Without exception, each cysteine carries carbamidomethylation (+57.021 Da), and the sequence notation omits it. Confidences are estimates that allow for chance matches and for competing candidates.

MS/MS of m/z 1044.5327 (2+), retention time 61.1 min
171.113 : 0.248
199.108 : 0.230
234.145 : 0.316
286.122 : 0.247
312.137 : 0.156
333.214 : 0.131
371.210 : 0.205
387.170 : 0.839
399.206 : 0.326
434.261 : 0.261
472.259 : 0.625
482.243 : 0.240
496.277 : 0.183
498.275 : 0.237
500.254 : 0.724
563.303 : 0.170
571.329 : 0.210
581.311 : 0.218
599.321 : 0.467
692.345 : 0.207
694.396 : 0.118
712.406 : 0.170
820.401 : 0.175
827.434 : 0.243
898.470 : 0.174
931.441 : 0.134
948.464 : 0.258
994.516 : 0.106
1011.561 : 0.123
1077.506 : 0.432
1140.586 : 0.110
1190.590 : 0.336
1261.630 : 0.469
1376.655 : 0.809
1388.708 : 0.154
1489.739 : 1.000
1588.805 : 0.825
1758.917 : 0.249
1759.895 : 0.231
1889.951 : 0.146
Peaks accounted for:
1489.739 → y13
387.170 → b4
1588.805 → y14
1376.655 → y12
500.254 → b5
472.259 → a5
1261.630 → y11
599.321 → b6
1077.506 → y9
1190.590 → y10
399.206 → PMGI internal
234.145 → y2
434.261 → y4
948.464 → y8
1758.917 → y16
171.113 → a2
286.122 → PMG internal
827.434 → b8
482.243 → b5-18
498.275 → PMGIV internal
199.108 → b2
581.311 → b6-18
571.329 → a6
692.345 → y6
820.401 → y7
898.470 → b9
563.303 → y5
712.406 → b7
312.137 → b3-18
1889.951 → y17
931.441 → y8-17
333.214 → y3
1011.561 → b10
694.396 → b7-18
Peptide call: TPMGIVLDALEQQEETVSK (confidence 0.99)
Modifications: none
Explained intensity: 92%
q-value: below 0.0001
Protein's organism: Canis lupus
Neutral mass: 2087.051 Da

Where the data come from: Species sampled: Canis lupus lupus. The sample: material: periodontal ligament stem cells. Protein digestion was performed with trypsin. MS instrument: Q Exactive.